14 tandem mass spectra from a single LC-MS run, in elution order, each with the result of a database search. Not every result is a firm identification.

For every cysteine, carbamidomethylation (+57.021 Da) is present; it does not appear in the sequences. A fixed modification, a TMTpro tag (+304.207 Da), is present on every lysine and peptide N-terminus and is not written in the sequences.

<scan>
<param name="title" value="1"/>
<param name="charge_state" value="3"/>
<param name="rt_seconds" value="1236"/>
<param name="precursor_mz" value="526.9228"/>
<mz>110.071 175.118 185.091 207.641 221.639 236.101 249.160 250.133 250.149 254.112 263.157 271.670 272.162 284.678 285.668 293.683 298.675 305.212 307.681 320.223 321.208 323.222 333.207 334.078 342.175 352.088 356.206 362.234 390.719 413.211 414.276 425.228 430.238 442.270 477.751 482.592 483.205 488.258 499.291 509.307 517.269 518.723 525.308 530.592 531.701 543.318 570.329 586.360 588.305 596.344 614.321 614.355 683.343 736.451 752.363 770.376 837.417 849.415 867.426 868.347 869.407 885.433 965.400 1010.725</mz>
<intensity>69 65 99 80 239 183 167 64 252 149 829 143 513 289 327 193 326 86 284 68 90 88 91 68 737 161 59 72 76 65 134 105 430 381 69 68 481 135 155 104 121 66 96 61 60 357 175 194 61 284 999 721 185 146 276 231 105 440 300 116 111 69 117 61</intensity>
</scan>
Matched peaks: 175.118: y1; 430.238: y4; 517.269: y5; 614.321: y6; 868.347: y8; 965.400: y9; 483.205: y9^2+; 518.723: y10^2+; 442.270: b1; 221.639: b1^2+; 543.318: b2; 272.162: b2^2+; 614.355: b3; 307.681: b3^2+; 356.206: b4^2+; 413.211: y4-NH3; 250.133: y5-H2O^2+; 683.343: y7-H3PO4; 342.175: y7-H3PO4^2+; 770.376: y8-H3PO4; 867.426: y9-H3PO4; 525.308: b2-H2O; 263.157: b2-H2O^2+; 596.344: b3-H2O; 298.675: b3-H2O^2+; 390.719: b5-H2O^2+; 414.276: a1; 586.360: a3; 185.091: int(PS); 334.078: int(PSS[Phospho]-H2O); 352.088: int(PSS[Phospho]); 110.071: imm(H); 305.212: cleaved tag
Peptide call: HTAPSS[Phospho]PSPGTR
P(correct): 95%
Could also be: none
Modified residues: phosphorylation on S6
Monoisotopic mass: 1577.7524 Da
Backbone bonds with an ion: 8 of 11

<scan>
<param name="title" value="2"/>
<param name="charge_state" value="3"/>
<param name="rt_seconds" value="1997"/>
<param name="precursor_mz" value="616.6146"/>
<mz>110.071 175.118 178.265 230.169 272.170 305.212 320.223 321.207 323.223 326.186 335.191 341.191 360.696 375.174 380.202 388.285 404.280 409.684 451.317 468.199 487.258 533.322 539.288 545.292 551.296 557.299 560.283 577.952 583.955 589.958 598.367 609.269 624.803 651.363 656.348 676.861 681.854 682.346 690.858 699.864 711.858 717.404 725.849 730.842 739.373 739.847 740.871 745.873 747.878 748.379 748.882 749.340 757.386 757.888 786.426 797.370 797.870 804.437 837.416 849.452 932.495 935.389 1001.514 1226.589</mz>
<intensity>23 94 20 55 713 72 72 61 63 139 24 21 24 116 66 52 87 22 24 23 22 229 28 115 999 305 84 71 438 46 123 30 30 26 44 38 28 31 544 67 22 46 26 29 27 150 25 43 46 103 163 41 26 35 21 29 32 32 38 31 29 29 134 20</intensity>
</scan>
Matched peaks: 175.118: y1; 272.170: y2; 749.340: y6; 375.174: y6^2+; 404.280: b1; 533.322: b2; 717.404: b4; 804.437: b5; 932.495: b6; 341.191: y3-H3PO4; 651.363: y6-H3PO4; 326.186: y6-H3PO4^2+; 409.684: y7-H3PO4^2+; 609.269: y11-H3PO4^2+; 786.426: b5-H2O; 1001.514: b7-H3PO4; 656.348: b10-H3PO4^2+; 739.847: b11-H3PO4^2+; 583.955: parent-H3PO4^3+; 305.212: cleaved tag
Peptide call: VEPSSQS[Phospho]PGRS[Phospho]PR
P(correct): 99%
Could also be: none
Modified residues: phosphorylation on S7 and phosphorylation on S11
Monoisotopic mass: 1846.8300 Da
Backbone bonds with an ion: 8 of 12

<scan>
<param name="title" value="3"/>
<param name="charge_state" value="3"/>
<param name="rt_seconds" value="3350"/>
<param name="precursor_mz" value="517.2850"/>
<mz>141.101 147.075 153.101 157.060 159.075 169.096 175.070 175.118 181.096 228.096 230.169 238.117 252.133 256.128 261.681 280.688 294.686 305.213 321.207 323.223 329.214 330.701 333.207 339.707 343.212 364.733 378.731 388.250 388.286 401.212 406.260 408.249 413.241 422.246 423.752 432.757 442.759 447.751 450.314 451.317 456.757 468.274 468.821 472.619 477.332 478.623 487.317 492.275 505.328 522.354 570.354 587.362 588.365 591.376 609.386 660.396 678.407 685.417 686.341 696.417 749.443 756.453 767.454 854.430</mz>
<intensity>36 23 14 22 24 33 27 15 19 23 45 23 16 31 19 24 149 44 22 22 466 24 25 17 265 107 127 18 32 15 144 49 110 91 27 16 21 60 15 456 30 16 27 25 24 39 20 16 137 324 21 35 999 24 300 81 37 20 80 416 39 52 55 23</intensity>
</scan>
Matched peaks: 451.317: y1; 522.354: y2; 261.681: y2^2+; 609.386: y3; 696.417: y4; 767.454: y5; 432.757: y6^2+; 406.260: b1; 505.328: b2; 686.341: b3; 854.430: b5; 591.376: y3-H2O; 678.407: y4-H2O; 339.707: y4-H2O^2+; 749.443: y5-H2O; 423.752: y6-H2O^2+; 487.317: b2-H2O; 588.365: b3-H3PO4; 685.417: b4-H3PO4; 756.453: b5-H3PO4; 477.332: a2; 141.101: int(PA-CO); 147.075: int(SS-CO); 157.060: int(SS-H2O); 159.075: int(AS); 169.096: int(PA); 175.070: int(SS); 238.117: int(PAS-H2O); 256.128: int(PAS); 305.213: cleaved tag
Peptide call: TVT[Phospho]PASSAK
P(correct): 99%
Could also be: none
Modified residues: phosphorylation on T3
Monoisotopic mass: 1548.8410 Da
Backbone bonds with an ion: 8 of 8

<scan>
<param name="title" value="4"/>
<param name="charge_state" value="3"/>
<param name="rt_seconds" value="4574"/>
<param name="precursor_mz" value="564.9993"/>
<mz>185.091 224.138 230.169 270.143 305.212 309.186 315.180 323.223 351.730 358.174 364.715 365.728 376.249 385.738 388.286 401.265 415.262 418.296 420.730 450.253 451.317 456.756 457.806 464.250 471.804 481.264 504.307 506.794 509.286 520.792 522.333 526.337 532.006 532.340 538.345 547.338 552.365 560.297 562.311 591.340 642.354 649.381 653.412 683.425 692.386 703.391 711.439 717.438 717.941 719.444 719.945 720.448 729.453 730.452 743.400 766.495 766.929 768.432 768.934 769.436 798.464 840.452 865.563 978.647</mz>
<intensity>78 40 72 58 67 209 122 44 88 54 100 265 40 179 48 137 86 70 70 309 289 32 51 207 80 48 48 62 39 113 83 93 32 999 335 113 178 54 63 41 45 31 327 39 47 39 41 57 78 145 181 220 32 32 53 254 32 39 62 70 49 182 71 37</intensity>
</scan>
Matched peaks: 451.317: y1; 552.365: y2; 653.412: y3; 766.495: y4; 865.563: y5; 978.647: y6; 358.174: b3^2+; 464.250: b5^2+; 520.792: b6^2+; 309.186: b3-H3PO4^2+; 730.452: b4-H3PO4; 365.728: b4-H3PO4^2+; 415.262: b5-H3PO4^2+; 471.804: b6-H3PO4^2+; 562.311: b7-H2O^2+; 532.340: parent-H3PO4^3+; 305.212: cleaved tag
Peptide call: RSS[Phospho]LVITTK
P(correct): 75%
Could also be: RS[Phospho]SLVITTK - 25%

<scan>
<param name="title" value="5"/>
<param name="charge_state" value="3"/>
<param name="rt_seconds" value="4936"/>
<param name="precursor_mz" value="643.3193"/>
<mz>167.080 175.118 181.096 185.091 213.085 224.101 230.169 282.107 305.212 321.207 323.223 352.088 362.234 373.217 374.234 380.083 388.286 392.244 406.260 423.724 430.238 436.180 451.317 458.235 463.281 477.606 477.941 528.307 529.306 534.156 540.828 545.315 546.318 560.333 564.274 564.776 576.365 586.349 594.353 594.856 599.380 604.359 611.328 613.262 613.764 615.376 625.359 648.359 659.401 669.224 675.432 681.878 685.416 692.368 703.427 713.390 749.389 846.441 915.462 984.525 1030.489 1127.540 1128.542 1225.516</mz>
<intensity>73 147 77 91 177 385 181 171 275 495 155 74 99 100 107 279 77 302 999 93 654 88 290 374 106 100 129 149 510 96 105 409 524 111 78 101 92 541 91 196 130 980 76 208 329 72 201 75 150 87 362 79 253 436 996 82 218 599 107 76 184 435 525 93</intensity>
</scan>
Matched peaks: 175.118: y1; 373.217: y3; 430.238: y4; 529.306: y5; 692.368: y6; 749.389: y7; 846.441: y8; 423.724: y8^2+; 1225.516: y11; 613.262: y11^2+; 406.260: b1; 604.359: b3; 703.427: b4; 915.462: y9-H3PO4; 458.235: y9-H3PO4^2+; 1030.489: y10-H3PO4; 1127.540: y11-H3PO4; 564.274: y11-H3PO4^2+; 586.349: b3-H2O; 685.416: b4-H2O; 984.525: b7-H3PO4; 576.365: a3; 675.432: a4; 185.091: int(PD-CO); 213.085: int(PD); 380.083: int(PDS[Phospho]); 534.156: int(PDS[Phospho]PG); 305.212: cleaved tag; 564.776: y11-H3PO4^2+ iso1; 1128.542: y11-H3PO4 iso1
Peptide call: TPTVPDS[Phospho]PGYVGPTR
P(correct): 99%
Could also be: none
Modified residues: phosphorylation on S7
Monoisotopic mass: 1926.9413 Da
Backbone bonds with an ion: 10 of 14

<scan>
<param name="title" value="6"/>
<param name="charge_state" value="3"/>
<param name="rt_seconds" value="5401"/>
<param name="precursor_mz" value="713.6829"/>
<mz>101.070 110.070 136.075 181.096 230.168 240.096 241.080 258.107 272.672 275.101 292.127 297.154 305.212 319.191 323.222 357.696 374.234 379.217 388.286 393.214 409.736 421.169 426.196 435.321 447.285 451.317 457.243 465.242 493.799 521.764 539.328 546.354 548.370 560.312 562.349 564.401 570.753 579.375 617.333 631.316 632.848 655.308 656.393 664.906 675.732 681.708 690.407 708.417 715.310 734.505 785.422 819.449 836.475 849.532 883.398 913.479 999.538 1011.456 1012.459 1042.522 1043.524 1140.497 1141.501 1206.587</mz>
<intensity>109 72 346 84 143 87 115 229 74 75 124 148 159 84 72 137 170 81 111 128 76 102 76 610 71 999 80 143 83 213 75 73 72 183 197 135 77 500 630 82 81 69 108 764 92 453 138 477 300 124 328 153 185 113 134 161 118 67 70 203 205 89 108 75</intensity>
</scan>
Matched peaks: 451.317: y1; 579.375: y2; 708.417: y3; 836.475: y4; 999.538: y5; 715.310: b3; 883.398: b5; 1011.456: b6; 1140.497: b7; 562.349: y2-NH3; 690.407: y3-H2O; 819.449: y4-NH3; 409.736: y4-H2O^2+; 560.312: b2-H3PO4; 617.333: b3-H3PO4; 785.422: b5-H3PO4; 913.479: b6-H3PO4; 1042.522: b7-H3PO4; 240.096: int(QE-H2O); 258.107: int(QE); 292.127: int(YQ); 297.154: int(PAQ); 421.169: int(QEY); 426.196: int(PAQE); 101.070: imm(Q); 136.075: imm(Y); 305.212: cleaved tag; 1012.459: b6 iso1; 1043.524: b7-H3PO4 iso1; 1141.501: b7 iso1
Peptide call: S[Phospho]WGPAQEYQEQK
P(correct): 99%
Could also be: none
Modified residues: phosphorylation on S1
Monoisotopic mass: 2138.0331 Da
Backbone bonds with an ion: 8 of 11

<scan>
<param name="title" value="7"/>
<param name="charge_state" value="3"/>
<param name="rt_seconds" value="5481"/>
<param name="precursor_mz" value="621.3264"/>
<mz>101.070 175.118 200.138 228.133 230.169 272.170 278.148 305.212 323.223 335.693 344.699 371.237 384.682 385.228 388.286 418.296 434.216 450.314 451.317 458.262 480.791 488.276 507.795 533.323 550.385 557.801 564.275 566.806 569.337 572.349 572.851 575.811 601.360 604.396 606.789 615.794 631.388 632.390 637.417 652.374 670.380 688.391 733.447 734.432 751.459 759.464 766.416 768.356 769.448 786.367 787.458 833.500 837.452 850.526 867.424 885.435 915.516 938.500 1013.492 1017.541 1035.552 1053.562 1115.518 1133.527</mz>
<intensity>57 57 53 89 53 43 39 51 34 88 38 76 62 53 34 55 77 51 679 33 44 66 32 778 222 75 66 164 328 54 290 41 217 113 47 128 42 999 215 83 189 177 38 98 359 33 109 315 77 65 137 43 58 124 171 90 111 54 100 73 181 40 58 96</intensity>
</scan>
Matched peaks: 175.118: y1; 371.237: y3; 569.337: y5; 1133.527: y10; 615.794: y11^2+; 418.296: b1; 533.323: b2; 632.390: b3; 228.133: y4-NH3^2+; 652.374: y6-H3PO4; 766.416: y7-H3PO4; 837.452: y8-H3PO4; 938.500: y9-H3PO4; 1035.552: y10-H3PO4; 1115.518: y10-H2O; 566.806: y11-H3PO4^2+; 606.789: y11-H2O^2+; 604.396: a3; 305.212: cleaved tag
Peptide call: IDVPPTANT[Phospho]PTPVR
P(correct): 90%
Could also be: none
Modified residues: phosphorylation on T9
Monoisotopic mass: 1860.9671 Da
Backbone bonds with an ion: 7 of 13

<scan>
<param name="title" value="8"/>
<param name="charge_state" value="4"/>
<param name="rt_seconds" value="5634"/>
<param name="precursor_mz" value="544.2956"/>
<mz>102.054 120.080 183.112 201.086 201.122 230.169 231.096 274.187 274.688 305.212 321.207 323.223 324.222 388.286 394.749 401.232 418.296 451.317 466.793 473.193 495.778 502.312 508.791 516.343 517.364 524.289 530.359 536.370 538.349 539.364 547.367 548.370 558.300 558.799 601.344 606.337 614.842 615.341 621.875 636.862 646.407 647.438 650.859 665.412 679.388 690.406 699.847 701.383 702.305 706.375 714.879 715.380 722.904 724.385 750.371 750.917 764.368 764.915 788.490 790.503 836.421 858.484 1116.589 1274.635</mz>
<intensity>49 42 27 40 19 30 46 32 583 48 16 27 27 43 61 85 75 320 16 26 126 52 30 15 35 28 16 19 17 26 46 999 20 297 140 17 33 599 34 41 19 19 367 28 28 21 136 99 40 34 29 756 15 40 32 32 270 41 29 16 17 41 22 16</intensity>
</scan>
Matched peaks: 451.317: y1; 548.370: y2; 274.688: y2^2+; 647.438: y3; 324.222: y3^2+; 788.490: b4; 394.749: b4^2+; 495.778: b6^2+; 524.289: b7^2+; 699.847: b10^2+; 764.368: b11^2+; 530.359: y2-H2O; 601.344: y9-H3PO4^2+; 1116.589: b8-H3PO4; 558.799: b8-H3PO4^2+; 615.341: b9-H3PO4^2+; 650.859: b10-H3PO4^2+; 715.380: b11-H3PO4^2+; 764.915: b12-H3PO4^2+; 201.086: int(AE); 102.054: imm(E); 305.212: cleaved tag
Peptide call: RLVDSDGS[Phospho]LAEVPK
P(correct): 98%
Could also be: none
Modified residues: phosphorylation on S8
Monoisotopic mass: 2173.1641 Da
Backbone bonds with an ion: 7 of 13

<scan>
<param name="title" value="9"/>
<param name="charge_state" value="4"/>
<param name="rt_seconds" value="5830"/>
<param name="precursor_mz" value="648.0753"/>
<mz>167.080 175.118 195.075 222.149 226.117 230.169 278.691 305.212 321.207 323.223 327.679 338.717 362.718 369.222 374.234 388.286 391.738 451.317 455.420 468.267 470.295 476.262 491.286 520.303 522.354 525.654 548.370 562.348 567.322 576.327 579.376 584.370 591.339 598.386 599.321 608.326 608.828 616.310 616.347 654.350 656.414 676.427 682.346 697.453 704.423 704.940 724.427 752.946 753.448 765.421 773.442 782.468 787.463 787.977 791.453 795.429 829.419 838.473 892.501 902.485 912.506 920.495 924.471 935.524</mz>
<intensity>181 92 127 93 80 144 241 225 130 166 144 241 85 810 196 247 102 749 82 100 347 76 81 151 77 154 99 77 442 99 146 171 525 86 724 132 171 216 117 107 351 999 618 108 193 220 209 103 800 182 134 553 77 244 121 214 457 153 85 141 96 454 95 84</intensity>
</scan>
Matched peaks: 451.317: y1; 579.376: y2; 676.427: y3; 338.717: y3^2+; 682.346: b3; 795.429: b4; 924.471: b5; 562.348: y2-NH3; 787.463: y4-NH3; 584.370: b3-H3PO4; 697.453: b4-H3PO4; 654.350: a3; 305.212: cleaved tag
Peptide call: S[Phospho]PLIESTANMENNQPQK
P(correct): 90%
Could also be: none
Modified residues: phosphorylation on S1
Monoisotopic mass: 2588.2803 Da
Backbone bonds with an ion: 6 of 16

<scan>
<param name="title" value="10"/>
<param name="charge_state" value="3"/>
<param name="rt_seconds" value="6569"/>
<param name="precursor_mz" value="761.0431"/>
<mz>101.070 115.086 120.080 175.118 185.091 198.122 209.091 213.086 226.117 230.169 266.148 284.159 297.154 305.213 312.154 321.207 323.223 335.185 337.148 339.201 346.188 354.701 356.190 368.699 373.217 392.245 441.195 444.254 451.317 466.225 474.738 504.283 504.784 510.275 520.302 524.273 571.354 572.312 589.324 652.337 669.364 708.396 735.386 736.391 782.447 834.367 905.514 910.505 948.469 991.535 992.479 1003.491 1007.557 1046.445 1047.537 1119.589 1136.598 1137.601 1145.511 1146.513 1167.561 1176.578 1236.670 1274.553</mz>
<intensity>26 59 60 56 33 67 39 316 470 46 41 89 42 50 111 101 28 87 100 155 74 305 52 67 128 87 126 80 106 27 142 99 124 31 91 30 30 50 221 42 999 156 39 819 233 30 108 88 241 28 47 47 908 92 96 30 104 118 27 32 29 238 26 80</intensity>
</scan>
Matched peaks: 175.118: y1; 373.217: y3; 444.254: y4; 572.312: y5; 669.364: y6; 335.185: y6^2+; 782.447: y7; 910.505: y8; 1007.557: y9; 504.283: y9^2+; 1136.598: y10; 392.245: b1; 520.302: b2; 834.367: b4; 1046.445: b6; 1145.511: b7; 1274.553: b8; 356.190: y3-NH3; 652.337: y6-NH3; 589.324: b3-H3PO4; 736.391: b4-H3PO4; 948.469: b6-H3PO4; 1047.537: b7-H3PO4; 1176.578: b8-H3PO4; 185.091: int(PD-CO); 198.122: int(PQ-CO); 213.086: int(PD); 226.117: int(PQ); 297.154: int(PQA); 312.154: int(PDV); 339.201: int(PQL); 441.195: int(PDVE); 101.070: imm(Q); 120.080: imm(F); 305.213: cleaved tag; 504.784: y9^2+ iso1; 1137.601: y10 iso1; 1146.513: b7 iso1
Peptide call: SQS[Phospho]FPDVEPQLPQAPTR
P(correct): 99%
Could also be: none
Modified residues: phosphorylation on S3
Monoisotopic mass: 2280.1112 Da
Backbone bonds with an ion: 13 of 16

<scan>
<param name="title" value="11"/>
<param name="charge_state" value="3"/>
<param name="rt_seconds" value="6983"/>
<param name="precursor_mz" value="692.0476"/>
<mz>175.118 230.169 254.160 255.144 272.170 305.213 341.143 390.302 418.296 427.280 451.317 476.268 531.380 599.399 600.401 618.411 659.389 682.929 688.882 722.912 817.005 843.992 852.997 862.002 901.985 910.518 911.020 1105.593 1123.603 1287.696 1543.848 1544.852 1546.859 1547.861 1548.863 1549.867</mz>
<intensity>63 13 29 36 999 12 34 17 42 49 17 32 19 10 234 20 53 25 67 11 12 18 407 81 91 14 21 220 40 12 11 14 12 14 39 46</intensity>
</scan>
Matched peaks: 175.118: y1; 272.170: y2; 1123.603: y11; 688.882: y13^2+; 418.296: b1; 531.380: b2; 476.268: b5^2+; 901.985: b14^2+; 254.160: y2-H2O; 255.144: y2-NH3; 1105.593: y11-H2O; 600.401: b3-H3PO4; 427.280: b5-H3PO4^2+; 682.929: b10-H3PO4^2+; 722.912: b10-H2O^2+; 852.997: b14-H3PO4^2+; 390.302: a1; 659.389: parent-H3PO4^3+; 341.143: int(PAGD); 305.213: cleaved tag
Peptide call: LLS[Phospho]PRPSLLTPAGDPR
P(correct): 90%
Could also be: none
Modified residues: phosphorylation on S3
Monoisotopic mass: 2073.1308 Da
Backbone bonds with an ion: 6 of 15

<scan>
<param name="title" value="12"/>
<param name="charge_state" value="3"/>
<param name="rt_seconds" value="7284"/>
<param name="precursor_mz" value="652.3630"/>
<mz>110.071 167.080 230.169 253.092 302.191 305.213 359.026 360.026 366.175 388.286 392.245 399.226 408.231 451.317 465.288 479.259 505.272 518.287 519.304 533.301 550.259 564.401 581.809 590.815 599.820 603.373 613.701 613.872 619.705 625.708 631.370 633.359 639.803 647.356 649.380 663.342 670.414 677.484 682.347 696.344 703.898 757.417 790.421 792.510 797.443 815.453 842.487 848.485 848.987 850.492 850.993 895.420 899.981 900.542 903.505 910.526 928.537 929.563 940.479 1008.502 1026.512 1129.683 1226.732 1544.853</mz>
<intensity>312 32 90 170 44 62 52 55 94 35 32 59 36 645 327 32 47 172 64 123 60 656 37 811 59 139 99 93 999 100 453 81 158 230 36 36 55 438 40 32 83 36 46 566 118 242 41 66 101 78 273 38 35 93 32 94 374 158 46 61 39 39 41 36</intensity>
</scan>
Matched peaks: 451.317: y1; 564.401: y2; 677.484: y3; 792.510: y4; 929.563: y5; 465.288: y5^2+; 1129.683: y7; 1226.732: y8; 613.872: y8^2+; 670.414: y9^2+; 392.245: b1; 1026.512: b7; 639.803: b9^2+; 696.344: b10^2+; 518.287: b3-H3PO4; 631.370: b4-H3PO4; 815.453: b6-H3PO4; 895.420: b6-H2O; 928.537: b7-H3PO4; 1008.502: b7-H2O; 533.301: b8-H3PO4^2+; 590.815: b9-H3PO4^2+; 647.356: b10-H3PO4^2+; 703.898: b11-H3PO4^2+; 619.705: parent-H3PO4^3+; 253.092: int(HD); 366.175: int(LHD); 479.259: int(LHDI); 550.259: int(PSLHD); 663.342: int(PSLHDI); 110.071: imm(H); 305.213: cleaved tag
Peptide call: SGS[Phospho]LPSLHDIIK
P(correct): 90%
Could also be: S[Phospho]GSLPSLHDIIK - 5%
Modified residues: phosphorylation on S3
Monoisotopic mass: 1954.0786 Da
Backbone bonds with an ion: 9 of 11

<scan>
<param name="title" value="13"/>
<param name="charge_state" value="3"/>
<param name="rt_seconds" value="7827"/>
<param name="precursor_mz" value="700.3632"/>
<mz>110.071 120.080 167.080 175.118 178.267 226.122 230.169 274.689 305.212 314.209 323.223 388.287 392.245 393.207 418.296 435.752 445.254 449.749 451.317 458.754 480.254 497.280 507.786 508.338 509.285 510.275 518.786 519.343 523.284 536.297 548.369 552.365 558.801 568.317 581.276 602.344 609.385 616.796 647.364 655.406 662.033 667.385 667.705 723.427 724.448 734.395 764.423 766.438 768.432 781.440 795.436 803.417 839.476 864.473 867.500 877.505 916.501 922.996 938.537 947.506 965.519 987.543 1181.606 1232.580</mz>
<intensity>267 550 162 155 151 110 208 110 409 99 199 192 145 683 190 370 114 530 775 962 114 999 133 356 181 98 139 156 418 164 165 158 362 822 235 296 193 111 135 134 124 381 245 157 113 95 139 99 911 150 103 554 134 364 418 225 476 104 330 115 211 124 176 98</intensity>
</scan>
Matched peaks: 175.118: y1; 497.280: y5; 568.317: y6; 667.385: y7; 768.432: y8; 867.500: y9; 938.537: y10; 392.245: b1; 536.297: b3; 734.395: b5; 1232.580: b9; 480.254: y5-NH3; 803.417: b6-H3PO4; 916.501: b7-H3PO4; 667.705: parent-H3PO4^3+; 120.080: imm(F); 305.212: cleaved tag
Peptide call: SSGPTS[Phospho]LFAVTVAPPGAR
P(correct): 95%
Could also be: none
Modified residues: phosphorylation on S6
Monoisotopic mass: 2098.0785 Da
Backbone bonds with an ion: 10 of 17

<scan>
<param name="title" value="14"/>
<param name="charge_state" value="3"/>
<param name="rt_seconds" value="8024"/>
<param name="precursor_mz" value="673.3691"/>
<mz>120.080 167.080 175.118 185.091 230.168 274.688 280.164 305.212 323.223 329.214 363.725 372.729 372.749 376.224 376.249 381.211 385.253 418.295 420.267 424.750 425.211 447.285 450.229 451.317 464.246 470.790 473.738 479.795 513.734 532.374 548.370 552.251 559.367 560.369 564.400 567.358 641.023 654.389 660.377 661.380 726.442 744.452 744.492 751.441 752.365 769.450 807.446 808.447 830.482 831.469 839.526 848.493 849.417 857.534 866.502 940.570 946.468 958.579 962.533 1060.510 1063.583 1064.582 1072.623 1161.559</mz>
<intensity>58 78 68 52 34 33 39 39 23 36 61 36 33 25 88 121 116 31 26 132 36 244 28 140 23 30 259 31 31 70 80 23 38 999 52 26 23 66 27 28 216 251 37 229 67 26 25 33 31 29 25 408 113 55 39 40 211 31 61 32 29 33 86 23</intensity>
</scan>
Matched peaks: 175.118: y1; 385.253: y3; 552.251: y4; 752.365: y6; 849.417: y7; 425.211: y7^2+; 946.468: y8; 473.738: y8^2+; 1060.510: y9; 1161.559: y10; 376.249: b1; 447.285: b2; 560.369: b3; 744.452: b5; 857.534: b6; 958.579: b7; 1072.623: b8; 567.358: y5-H3PO4; 654.389: y6-H3PO4; 751.441: y7-H3PO4; 376.224: y7-H3PO4^2+; 848.493: y8-H3PO4; 424.750: y8-H3PO4^2+; 962.533: y9-H3PO4; 1063.583: y10-H3PO4; 726.442: b5-H2O; 839.526: b6-H2O; 940.570: b7-H2O; 532.374: a3; 167.080: int(PS-H2O); 185.091: int(PS); 305.212: cleaved tag; 1064.582: y10-H3PO4 iso1
Peptide call: AALPSLTNPPSLS[Phospho]PIR
P(correct): 98%
Could also be: none
Modified residues: phosphorylation on S13
Monoisotopic mass: 2017.0934 Da
Backbone bonds with an ion: 12 of 15

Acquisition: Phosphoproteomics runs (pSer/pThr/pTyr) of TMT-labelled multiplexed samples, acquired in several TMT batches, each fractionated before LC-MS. Sample conditions: fraction: 6. For digestion, trypsin was used. The peptide ions were fragmented by HCD.